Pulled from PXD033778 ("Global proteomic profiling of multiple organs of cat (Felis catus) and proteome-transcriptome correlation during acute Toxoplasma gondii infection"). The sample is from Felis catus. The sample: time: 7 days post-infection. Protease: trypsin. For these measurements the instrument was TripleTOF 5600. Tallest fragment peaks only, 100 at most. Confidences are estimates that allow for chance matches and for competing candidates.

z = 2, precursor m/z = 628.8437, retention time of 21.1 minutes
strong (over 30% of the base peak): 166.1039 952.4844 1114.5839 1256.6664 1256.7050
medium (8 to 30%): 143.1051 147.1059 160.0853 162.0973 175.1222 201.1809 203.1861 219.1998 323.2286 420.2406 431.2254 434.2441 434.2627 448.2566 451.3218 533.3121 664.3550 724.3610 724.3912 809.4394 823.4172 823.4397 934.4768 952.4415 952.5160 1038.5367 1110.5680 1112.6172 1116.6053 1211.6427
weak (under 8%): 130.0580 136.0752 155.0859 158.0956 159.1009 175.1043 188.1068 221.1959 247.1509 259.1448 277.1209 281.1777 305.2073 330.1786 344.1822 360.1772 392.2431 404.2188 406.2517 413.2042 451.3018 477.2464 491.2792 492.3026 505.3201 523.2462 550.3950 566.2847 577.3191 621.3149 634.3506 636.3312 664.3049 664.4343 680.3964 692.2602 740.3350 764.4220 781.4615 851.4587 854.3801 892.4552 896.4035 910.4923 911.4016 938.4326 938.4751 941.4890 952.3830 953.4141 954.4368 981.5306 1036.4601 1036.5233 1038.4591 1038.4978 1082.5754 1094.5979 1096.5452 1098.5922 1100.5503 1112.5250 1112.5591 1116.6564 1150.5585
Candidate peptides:
1. (itraq8)-EVFETATR [high, 90%]
Theoretical neutral mass: 1255.6715 Da; Bonds covered: 7 of 7; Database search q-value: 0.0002; From protein: Ras homolog family member B (RHOB, A0ABI7X2F6); Location: 169-176; Observed mass: 1255.673 Da; Residues whose order the peaks leave open: none
What each peak is:
- y1-NH3, 158.0956
- y1, 175.1222
- y2-NH3, 259.1448
- y3-NH3, 330.1786
- y4-NH3, 431.2254
- b1, 434.2627
- y4, 448.2566
- b3, 680.3964
- y6, 724.3610
- b4, 809.4394
- y7, 823.4397
- b5, 910.4923
- b6, 981.5306
- b7, 1082.5754